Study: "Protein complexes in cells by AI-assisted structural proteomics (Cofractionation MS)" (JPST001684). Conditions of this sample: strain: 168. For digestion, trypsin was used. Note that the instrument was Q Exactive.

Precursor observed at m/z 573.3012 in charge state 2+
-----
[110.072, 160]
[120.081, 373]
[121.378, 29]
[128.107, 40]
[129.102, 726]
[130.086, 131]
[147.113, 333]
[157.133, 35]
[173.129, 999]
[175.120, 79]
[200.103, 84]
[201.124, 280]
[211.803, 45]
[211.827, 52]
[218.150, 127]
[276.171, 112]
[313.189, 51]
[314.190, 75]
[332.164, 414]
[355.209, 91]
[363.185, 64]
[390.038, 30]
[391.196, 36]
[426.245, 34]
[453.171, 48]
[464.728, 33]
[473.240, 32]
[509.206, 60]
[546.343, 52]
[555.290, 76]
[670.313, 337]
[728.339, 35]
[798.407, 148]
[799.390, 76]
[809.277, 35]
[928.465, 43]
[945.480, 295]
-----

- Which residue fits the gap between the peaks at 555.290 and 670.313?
  The separation is 115.023, consistent with aspartate (D) at residue mass 115.027.

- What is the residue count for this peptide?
  10 amino acid residues.

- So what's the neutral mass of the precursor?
  It is 1144.588 Da, since (m/z − 1.00728) × 2 gives that value.

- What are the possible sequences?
  SIFKDEAHAK (0.99)

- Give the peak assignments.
  110.07 [imm(H)]; 120.08 [imm(F)]; 129.10 [y1-H2O]; 130.09 [y1-NH3]; 147.11 [y1]; 173.13 [a2]; 201.12 [b2]; 218.15 [y2]; 276.17 [internal FK]; 355.21 [y3]; 391.20 [y7-NH3++]; 426.25 [y4]; 453.17 [internal DEAH]; 464.73 [b8++]; 473.24 [y8++]; 555.29 [y5]; 670.31 [y6]; 798.41 [y7]; 928.47 [b8]; 945.48 [y8]

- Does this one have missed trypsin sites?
  Uncut after K4; total 1.